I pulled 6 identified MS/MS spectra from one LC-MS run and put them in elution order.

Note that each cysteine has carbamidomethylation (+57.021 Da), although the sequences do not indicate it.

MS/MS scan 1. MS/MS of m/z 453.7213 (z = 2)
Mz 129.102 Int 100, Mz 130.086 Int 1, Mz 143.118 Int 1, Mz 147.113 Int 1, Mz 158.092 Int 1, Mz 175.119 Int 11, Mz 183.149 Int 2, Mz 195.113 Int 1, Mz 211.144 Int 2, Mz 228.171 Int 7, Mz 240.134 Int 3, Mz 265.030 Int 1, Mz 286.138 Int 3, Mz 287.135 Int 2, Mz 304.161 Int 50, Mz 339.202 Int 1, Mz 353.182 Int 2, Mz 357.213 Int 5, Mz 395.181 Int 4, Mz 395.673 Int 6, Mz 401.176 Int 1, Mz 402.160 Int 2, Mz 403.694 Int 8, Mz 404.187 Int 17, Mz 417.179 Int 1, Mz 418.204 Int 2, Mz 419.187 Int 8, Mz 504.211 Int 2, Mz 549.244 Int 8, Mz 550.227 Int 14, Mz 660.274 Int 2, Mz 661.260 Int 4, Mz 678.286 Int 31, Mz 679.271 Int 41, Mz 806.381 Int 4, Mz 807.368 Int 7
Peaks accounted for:
175.119,y1
304.161,y2
419.187,y3
550.227,y4
679.271,y5
807.368,y6
404.187,y6++
228.171,b2
357.213,b3
158.092,y1-NH3
287.135,y2-NH3
401.176,y3-H2O
402.160,y3-NH3
661.260,y5-H2O
395.181,y6-H2O++
395.673,y6-NH3++
211.144,b2-NH3
339.202,b3-H2O
504.211,internal KEMN(deam)
Proposed sequence: VKEMN(deam)ER - very high, 99%
Order taken from the database: none

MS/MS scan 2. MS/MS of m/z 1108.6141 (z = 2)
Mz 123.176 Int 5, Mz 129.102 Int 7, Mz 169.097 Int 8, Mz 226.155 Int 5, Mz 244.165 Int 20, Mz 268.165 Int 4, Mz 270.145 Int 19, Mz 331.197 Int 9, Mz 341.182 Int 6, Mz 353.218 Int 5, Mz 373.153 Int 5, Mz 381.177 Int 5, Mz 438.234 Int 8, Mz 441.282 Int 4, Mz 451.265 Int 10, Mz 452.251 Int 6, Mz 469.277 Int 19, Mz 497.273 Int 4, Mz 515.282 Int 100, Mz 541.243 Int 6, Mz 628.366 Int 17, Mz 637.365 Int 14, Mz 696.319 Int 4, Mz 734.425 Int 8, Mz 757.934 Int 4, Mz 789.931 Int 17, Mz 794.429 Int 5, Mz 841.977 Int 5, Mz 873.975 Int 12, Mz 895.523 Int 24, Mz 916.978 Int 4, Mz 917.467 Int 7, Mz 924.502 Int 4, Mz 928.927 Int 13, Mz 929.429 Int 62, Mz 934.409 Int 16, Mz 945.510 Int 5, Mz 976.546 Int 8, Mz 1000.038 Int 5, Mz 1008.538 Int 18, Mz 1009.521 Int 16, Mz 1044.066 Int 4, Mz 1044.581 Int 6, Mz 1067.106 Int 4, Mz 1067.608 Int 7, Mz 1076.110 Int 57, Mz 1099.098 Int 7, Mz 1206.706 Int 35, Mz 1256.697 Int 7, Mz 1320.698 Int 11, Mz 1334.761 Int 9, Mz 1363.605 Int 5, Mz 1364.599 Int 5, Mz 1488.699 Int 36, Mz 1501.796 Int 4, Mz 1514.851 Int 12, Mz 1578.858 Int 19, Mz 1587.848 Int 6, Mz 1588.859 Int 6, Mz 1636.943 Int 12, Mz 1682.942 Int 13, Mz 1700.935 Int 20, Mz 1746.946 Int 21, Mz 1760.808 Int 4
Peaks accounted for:
244.165,y2
331.197,y3
515.282,y5
628.366,y6
895.523,y9
1206.706,y12
1334.761,y14
1578.858,y16
789.931,y16++
1746.946,y18
873.975,y18++
924.502,y19++
1008.538,y21++
1044.066,y22++
469.277,b5
637.365,b7
734.425,b8
1009.521,b11
1320.698,b14
1587.848,b17
794.429,b17++
1700.935,b18
129.102,y1-H2O
226.155,y2-H2O
497.273,y5-H2O
1514.851,y16-CH4SO
757.934,y16-CH4SO++
841.977,y18-CH4SO++
976.546,y21-CH4SO++
1000.038,y21-NH3++
451.265,b5-H2O
452.251,b5-NH3
945.510,b11-CH4SO
1256.697,b14-CH4SO
1636.943,b18-CH4SO
1682.942,b18-H2O
441.282,a5
1076.110,prec-CH4SO++
1099.098,prec-H2O++
169.097,internal AP
268.165,internal PAV
270.145,internal PAT
341.182,internal APAT
373.153,internal APM(ox)G
438.234,internal PATPA
541.243,internal PAPM(ox)GA
1588.859,b17 isotope
Proposed sequence: KAPATPAPM(ox)GAPTLPAVIPSSPK via the M+1 peak - very high, 98%
Species: Homo sapiens
Order taken from the database: P3-A4, P6-A7, G10-A11, P12-L14, P15-V17, P19-S20, P22-K23

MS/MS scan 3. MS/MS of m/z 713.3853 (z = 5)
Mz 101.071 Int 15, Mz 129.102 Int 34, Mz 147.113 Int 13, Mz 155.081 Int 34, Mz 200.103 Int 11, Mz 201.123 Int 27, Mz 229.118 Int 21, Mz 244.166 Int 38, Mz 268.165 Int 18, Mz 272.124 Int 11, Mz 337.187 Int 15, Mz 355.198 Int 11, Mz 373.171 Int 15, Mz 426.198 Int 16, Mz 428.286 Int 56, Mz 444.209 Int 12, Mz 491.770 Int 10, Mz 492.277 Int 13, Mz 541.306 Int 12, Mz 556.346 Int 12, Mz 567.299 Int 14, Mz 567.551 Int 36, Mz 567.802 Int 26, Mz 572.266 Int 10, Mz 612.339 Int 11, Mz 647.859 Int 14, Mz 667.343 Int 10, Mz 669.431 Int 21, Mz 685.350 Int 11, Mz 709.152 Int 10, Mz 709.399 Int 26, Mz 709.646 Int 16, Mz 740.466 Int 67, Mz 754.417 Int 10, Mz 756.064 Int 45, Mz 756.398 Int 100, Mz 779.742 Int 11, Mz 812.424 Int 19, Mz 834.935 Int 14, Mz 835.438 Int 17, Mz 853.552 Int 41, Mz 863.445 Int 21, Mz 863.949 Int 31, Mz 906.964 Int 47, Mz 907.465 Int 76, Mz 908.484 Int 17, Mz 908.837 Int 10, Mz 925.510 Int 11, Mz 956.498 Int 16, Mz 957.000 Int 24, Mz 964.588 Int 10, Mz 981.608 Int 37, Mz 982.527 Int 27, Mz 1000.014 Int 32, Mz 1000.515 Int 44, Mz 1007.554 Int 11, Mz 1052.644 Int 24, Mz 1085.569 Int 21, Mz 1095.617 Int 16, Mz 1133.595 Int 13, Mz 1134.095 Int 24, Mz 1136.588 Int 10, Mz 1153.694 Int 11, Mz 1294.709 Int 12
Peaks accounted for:
147.113,y1
244.166,y2
492.277,y4
1007.554,y10
1136.588,y11
834.935,y16++
863.445,y17++
906.964,y18++
956.498,y19++
1000.014,y20++
1133.595,y23++
756.064,y23+++
779.742,y24+++
229.118,b2
812.424,b9
925.510,b10
982.527,b11
491.770,b11++
1095.617,b12
612.339,b13++
1294.709,b14
647.859,b14++
129.102,y1-H2O
685.350,y13-NH3++
667.343,b8-NH3
908.484,b10-NH3
201.123,a2
268.165,internal PGL
355.198,internal PGLS
101.071,Imm-Q
756.398,y23+++ isotope
835.438,y16++ isotope
863.949,y17++ isotope
907.465,y18++ isotope
957.000,y19++ isotope
1000.515,y20++ isotope
1134.095,y23++ isotope
Proposed sequence: VEGGVKGGQIGLQAPGLSVSGPQGHLESGSGKVTFPK via the M+3 peak - high, 90%
Species: Homo sapiens
Order taken from the database: V1-E2, G3-Q9, P15-L17, P22-L26, S28-V33, T34-F35

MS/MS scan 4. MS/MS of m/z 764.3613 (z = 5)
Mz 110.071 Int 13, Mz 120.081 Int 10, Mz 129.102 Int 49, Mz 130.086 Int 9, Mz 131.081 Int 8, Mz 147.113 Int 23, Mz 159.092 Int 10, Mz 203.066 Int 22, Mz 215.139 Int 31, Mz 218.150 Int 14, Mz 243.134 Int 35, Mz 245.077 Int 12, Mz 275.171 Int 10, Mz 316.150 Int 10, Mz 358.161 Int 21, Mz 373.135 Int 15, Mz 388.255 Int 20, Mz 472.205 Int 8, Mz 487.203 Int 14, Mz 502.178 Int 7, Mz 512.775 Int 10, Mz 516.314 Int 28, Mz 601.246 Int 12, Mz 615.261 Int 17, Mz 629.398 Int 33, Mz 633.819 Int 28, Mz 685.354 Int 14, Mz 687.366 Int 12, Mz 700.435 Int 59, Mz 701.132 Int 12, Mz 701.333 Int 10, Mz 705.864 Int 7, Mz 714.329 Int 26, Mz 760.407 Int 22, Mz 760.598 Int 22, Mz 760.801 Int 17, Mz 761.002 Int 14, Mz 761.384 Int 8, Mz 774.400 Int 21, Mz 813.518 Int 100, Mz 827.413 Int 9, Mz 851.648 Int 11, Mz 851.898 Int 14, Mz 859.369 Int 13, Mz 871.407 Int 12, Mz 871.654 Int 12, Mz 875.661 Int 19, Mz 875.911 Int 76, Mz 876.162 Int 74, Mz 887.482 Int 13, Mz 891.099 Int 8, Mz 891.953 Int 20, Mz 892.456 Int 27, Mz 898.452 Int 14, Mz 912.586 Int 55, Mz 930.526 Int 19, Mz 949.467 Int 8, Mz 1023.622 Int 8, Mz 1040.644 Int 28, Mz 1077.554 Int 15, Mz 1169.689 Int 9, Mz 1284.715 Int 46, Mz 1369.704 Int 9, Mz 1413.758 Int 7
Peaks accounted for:
147.113,y1
218.150,y2
687.366,y7
774.400,y8
887.482,y9
512.775,y10++
705.864,y14++
891.953,y17++
949.467,y18++
203.066,b2
316.150,b3
129.102,y1-H2O
130.086,y1-NH3
761.384,y15-NH3++
110.071,Imm-H
120.081,Imm-F
159.092,Imm-W
892.456,y17++ isotope
Proposed sequence: SDLPGSDKDTEDGSAWKQDPFQESGLHLSPTAAEAK via the M+3 peak - high, 90%
Species: Homo sapiens
Order taken from the database: S1-D2, P4-Q18, P20-Q22, E23-L26, P30-E34

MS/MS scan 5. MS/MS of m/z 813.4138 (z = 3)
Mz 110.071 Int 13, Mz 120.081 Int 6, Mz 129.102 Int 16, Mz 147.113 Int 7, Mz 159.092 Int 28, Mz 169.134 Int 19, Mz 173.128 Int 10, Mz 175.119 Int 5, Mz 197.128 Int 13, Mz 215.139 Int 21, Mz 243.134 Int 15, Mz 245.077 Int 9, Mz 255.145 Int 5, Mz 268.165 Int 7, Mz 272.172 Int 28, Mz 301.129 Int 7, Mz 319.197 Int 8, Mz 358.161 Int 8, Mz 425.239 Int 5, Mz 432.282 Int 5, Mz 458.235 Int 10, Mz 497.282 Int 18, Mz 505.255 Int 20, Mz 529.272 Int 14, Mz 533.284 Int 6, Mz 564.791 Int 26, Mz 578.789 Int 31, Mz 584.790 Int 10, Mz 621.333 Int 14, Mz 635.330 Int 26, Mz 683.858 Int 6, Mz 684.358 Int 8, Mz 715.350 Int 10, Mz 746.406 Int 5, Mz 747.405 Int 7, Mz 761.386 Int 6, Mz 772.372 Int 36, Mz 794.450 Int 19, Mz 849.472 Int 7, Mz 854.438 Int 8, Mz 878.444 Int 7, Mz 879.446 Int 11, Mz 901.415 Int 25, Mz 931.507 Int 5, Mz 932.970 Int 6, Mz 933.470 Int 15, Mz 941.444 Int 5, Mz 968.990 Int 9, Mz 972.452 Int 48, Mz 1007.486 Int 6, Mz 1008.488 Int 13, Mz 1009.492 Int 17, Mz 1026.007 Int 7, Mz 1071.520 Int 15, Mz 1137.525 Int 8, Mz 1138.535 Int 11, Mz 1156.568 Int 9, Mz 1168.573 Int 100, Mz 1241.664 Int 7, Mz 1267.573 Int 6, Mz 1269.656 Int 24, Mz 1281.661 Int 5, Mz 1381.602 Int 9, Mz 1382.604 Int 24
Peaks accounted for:
175.119,y1
272.172,y2
458.235,y4
529.272,y5
715.350,y6
772.372,y7
901.415,y8
972.452,y9
1071.520,y10
1168.573,y11
584.790,y11++
1281.661,y12
849.472,b7
425.239,b7++
505.255,b8++
1156.568,b9
578.789,b9++
1269.656,b10
635.330,b10++
683.858,b11++
255.145,y2-NH3
1241.664,a10
169.134,internal PV-CO
197.128,internal PV
268.165,internal PVA
110.071,Imm-H
120.081,Imm-F
159.092,Imm-W
684.358,b11++ isotope
Proposed sequence: SKLHFVHCFLPVAEGWAGEPR via the M+1 peak - very high, 99%
Species: Homo sapiens
Order taken from the database: S1-H7, G18-E19

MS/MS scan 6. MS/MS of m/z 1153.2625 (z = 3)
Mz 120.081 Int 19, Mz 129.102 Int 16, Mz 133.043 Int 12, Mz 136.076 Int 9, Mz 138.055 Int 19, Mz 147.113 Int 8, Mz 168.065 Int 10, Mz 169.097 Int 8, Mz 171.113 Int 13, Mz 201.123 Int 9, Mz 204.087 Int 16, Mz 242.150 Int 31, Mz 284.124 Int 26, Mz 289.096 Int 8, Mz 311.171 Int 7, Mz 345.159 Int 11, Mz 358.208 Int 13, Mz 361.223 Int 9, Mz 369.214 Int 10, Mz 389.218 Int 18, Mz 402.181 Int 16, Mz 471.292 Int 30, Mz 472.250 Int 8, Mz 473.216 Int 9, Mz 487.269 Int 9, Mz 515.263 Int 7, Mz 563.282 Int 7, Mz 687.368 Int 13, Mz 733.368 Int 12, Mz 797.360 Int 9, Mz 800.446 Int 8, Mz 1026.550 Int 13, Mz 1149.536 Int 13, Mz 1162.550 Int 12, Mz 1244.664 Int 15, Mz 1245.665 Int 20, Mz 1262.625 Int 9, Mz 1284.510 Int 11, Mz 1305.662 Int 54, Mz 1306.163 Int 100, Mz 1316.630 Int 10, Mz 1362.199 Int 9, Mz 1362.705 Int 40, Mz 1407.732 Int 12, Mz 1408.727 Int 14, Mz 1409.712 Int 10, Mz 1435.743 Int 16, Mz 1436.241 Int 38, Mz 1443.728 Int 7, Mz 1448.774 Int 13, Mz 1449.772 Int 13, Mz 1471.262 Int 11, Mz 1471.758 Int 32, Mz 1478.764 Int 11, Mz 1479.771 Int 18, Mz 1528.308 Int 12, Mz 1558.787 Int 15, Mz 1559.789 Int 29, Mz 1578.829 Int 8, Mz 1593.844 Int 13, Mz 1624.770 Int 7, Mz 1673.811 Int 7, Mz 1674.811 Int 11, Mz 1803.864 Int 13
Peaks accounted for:
147.113,y1
471.292,y5
687.368,y7
800.446,y8
1448.774,y14
1305.662,y24++
1362.199,y25++
1435.743,y26++
1471.262,y27++
171.113,b2
242.150,b3
402.181,b4
515.263,b5
733.368,b7
129.102,y1-H2O
487.269,a5
284.124,internal DPA
289.096,internal GAC
345.159,internal ACL
120.081,Imm-F
133.043,Imm-C(cam)
1306.163,y24++ isotope
1362.705,y25++ isotope
1436.241,y26++ isotope
1449.772,y14 isotope
1471.758,y27++ isotope
Proposed sequence: LGACLAFLPEAFDFIARDPAETLHLSEPLGGK via the M+2 peak - high, 90%
Species: Homo sapiens
Order taken from the database: L1-G2, P9-D18, P19-H24, S26-E27, P28-G31

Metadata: Source species: Homo sapiens. Enzymatic digestion was performed using trypsin. Run on Q Exactive, fragmented with HCD.